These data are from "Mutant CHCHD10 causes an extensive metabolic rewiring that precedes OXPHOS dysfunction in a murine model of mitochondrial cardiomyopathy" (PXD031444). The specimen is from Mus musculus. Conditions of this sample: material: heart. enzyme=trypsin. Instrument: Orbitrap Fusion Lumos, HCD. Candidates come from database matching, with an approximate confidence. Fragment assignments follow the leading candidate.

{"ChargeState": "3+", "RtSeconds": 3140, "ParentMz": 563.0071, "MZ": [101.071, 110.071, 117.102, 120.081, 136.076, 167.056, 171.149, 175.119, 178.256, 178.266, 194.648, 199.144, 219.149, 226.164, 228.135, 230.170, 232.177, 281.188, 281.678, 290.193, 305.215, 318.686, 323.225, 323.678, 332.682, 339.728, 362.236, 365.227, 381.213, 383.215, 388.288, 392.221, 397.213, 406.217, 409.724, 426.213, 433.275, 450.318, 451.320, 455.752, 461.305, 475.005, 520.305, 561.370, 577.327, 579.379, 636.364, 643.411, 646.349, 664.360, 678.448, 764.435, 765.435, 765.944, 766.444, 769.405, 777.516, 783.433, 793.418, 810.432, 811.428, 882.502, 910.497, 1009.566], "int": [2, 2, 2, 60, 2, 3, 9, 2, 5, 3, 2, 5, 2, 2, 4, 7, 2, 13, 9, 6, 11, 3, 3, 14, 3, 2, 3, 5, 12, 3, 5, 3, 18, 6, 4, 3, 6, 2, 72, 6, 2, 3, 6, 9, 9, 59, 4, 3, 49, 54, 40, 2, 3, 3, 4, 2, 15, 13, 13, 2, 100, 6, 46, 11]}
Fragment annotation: {"451.320": "y1", "226.164": "y1++", "579.379": "y2", "290.193": "y2++", "678.448": "y3", "339.728": "y3++", "777.516": "y4", "362.236": "b1", "433.275": "b2", "520.305": "b3", "577.327": "b4", "664.360": "b5", "811.428": "b6", "910.497": "b7", "1009.566": "b8", "561.370": "y2-H2O", "281.678": "y2-NH3++", "646.349": "b5-H2O", "793.418": "b6-H2O", "636.364": "a5", "783.433": "a6", "882.502": "a7", "171.149": "internal VV-CO", "199.144": "internal VV", "228.135": "internal VQ", "101.071": "imm. Q", "120.081": "imm. F", "305.215": "whole tag"}
Candidate peptides: {"[TMTpro]-GASGSFVVVQK[TMTpro]": "very strong, 99%"}
Molecular formula: C64[13C]14H129N15[15N]4O21 | Calculated mass: 1685.9962 Da | Backbone bonds with an ion: 10 of 10 | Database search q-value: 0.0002 | Organism: Mus musculus